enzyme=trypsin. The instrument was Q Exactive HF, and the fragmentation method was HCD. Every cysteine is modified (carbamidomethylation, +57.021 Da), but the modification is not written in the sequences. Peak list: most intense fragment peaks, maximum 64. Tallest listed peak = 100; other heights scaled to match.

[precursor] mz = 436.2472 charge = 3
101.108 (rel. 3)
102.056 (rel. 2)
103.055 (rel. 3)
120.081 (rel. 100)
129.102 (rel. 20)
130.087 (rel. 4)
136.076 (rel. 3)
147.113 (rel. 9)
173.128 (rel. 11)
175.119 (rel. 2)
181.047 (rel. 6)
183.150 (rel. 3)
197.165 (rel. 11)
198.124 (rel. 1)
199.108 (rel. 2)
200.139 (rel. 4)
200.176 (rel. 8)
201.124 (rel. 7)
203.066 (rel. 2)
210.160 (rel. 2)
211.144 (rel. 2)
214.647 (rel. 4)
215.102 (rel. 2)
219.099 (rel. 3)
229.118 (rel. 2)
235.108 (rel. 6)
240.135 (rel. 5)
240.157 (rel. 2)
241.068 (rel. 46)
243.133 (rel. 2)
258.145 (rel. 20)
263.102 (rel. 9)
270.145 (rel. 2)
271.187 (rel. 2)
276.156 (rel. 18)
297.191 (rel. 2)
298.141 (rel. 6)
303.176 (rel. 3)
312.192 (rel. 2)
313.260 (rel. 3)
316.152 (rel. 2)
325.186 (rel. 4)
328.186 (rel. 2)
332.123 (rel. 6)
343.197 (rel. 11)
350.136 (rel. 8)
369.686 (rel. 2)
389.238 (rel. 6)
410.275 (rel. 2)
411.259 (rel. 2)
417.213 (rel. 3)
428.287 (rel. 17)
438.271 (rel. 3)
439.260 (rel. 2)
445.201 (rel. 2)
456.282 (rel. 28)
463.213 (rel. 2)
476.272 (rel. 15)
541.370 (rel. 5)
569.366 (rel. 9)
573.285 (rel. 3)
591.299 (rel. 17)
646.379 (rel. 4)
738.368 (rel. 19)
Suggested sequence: KVDIIFDSIEK [99%]
Molecular formula: C60H99N13O19
Precursor error: +1.3 ppm
Residues the ladder does not order: K1-D3
Ions assigned:
101.108 (rel. 3) <a1>
102.056 (rel. 2) <E immonium>
103.055 (rel. 3) <unassigned>
120.081 (rel. 100) <F immonium>
129.102 (rel. 20) <y1-H2O>
130.087 (rel. 4) <y1-NH3>
136.076 (rel. 3) <unassigned>
147.113 (rel. 9) <y1>
173.128 (rel. 11) <int SI-CO>
175.119 (rel. 2) <unassigned>
181.047 (rel. 6) <unassigned>
183.150 (rel. 3) <unassigned>
197.165 (rel. 11) <unassigned>
198.124 (rel. 1) <unassigned>
199.108 (rel. 2) <unassigned>
200.139 (rel. 4) <unassigned>
200.176 (rel. 8) <a2>
201.124 (rel. 7) <int SI>
203.066 (rel. 2) <int DS>
210.160 (rel. 2) <b2-H2O>
211.144 (rel. 2) <b2-NH3>
214.647 (rel. 4) <unassigned>
215.102 (rel. 2) <int VD>
219.099 (rel. 3) <unassigned>
229.118 (rel. 2) <int DI>
235.108 (rel. 6) <int FD-CO>
240.135 (rel. 5) <unassigned>
240.157 (rel. 2) <unassigned>
241.068 (rel. 46) <unassigned>
243.133 (rel. 2) <int IE>
258.145 (rel. 20) <y2-H2O>
263.102 (rel. 9) <int FD>
270.145 (rel. 2) <unassigned>
271.187 (rel. 2) <unassigned>
276.156 (rel. 18) <y2>
297.191 (rel. 2) <unassigned>
298.141 (rel. 6) <int DSI-H2O>
303.176 (rel. 3) <unassigned>
312.192 (rel. 2) <unassigned>
313.260 (rel. 3) <unassigned>
316.152 (rel. 2) <int DSI>
325.186 (rel. 4) <b3-H2O>
328.186 (rel. 2) <int VDI>
332.123 (rel. 6) <int FDS-H2O>
343.197 (rel. 11) <b3>
350.136 (rel. 8) <int FDS>
369.686 (rel. 2) <y6^2>
389.238 (rel. 6) <y3>
410.275 (rel. 2) <unassigned>
411.259 (rel. 2) <unassigned>
417.213 (rel. 3) <unassigned>
428.287 (rel. 17) <a4>
438.271 (rel. 3) <b4-H2O>
439.260 (rel. 2) <unassigned>
445.201 (rel. 2) <unassigned>
456.282 (rel. 28) <b4>
463.213 (rel. 2) <unassigned>
476.272 (rel. 15) <y4>
541.370 (rel. 5) <a5>
569.366 (rel. 9) <b5>
573.285 (rel. 3) <y5-H2O>
591.299 (rel. 17) <y5>
646.379 (rel. 4) <unassigned>
738.368 (rel. 19) <y6>